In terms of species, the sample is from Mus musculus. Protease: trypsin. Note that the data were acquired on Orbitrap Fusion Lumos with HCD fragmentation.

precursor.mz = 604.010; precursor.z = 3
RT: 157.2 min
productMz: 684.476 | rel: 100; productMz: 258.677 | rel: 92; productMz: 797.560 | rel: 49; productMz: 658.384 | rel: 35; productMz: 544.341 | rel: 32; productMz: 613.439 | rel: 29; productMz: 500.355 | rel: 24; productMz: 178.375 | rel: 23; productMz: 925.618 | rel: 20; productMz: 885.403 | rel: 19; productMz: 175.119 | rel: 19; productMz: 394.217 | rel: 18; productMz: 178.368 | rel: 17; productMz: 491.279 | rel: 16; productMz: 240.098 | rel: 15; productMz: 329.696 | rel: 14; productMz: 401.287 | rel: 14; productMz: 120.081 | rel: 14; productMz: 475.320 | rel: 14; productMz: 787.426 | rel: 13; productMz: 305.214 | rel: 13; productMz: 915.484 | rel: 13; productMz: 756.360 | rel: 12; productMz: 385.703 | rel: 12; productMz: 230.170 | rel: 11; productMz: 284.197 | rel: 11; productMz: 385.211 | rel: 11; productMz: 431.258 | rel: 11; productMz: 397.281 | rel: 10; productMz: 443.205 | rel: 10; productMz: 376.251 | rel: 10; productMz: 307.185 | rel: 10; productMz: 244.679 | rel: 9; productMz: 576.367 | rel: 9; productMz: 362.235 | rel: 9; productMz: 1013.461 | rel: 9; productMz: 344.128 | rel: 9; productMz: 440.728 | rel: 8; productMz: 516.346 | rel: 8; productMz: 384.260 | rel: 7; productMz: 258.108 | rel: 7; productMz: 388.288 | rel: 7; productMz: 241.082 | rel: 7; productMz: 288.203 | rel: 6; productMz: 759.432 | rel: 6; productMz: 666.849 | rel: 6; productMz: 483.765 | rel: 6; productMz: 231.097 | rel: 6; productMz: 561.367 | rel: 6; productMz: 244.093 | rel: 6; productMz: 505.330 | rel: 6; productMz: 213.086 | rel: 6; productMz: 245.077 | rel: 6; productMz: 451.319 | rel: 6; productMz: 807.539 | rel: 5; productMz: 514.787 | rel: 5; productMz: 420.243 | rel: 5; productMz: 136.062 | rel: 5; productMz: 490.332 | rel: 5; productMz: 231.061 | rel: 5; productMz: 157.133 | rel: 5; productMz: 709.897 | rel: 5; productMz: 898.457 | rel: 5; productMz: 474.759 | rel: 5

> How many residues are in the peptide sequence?
The peptide has 13 residues.

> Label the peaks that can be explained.
175.119 is y1 | 240.098 is internal EQ-H2O | 244.093 is internal NE | 258.108 is internal EQ | 284.197 is internal ALV | 288.203 is y2 | 305.214 is intact tag | 362.235 is b1 | 384.260 is y3-NH3 | 397.281 is internal IALV | 401.287 is y3 | 431.258 is b2-H3PO4 | 500.355 is y4 | 544.341 is b3-H3PO4 | 613.439 is y5 | 658.384 is b4-H3PO4 | 684.476 is y6 | 756.360 is b4 | 787.426 is b5-H3PO4 | 797.560 is y7 | 885.403 is b5 | 915.484 is b6-H3PO4 | 925.618 is y8 | 1013.461 is b6

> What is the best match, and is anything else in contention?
{"(tmtpro)-GS(ph)LNEQIALVLIR": "99%"}

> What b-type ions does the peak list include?
b1, b4, b5 and b6.

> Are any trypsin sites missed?
Missed sites: 0.